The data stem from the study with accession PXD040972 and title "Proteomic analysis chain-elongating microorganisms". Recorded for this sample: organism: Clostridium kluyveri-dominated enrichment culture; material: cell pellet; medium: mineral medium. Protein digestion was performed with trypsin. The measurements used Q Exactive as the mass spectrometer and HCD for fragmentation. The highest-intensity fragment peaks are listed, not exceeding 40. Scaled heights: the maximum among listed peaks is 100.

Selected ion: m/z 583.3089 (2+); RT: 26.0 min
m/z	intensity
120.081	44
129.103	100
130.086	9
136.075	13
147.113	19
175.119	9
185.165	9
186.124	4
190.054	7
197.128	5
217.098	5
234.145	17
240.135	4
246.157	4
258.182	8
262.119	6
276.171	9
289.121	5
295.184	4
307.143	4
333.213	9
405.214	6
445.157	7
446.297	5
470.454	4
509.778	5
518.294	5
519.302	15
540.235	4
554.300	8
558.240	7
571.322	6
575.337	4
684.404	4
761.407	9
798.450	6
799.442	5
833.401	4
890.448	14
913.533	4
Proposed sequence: FKEADEIVSK
Est. probability: 0.99
PTMs: none; Theoretical neutral mass: 1164.6027 Da; Precursor mass error: +0.5 ppm; Matched intensity: 62%; Backbone bonds with an ion: 8 of 9; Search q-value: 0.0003; Precursor neutral mass: 1164.603 Da; Order not fixed by the main ion series: A4-D5
Peaks accounted for:
120.081: imm F
129.103: y1-18
130.086: y1-17
147.113: y1
234.145: y2
276.171: b2
333.213: y3
405.214: b3
445.157: internal-EADE
446.297: y4
509.778: y9^2+
575.337: y5
761.407: y7
833.401: b7
890.448: y8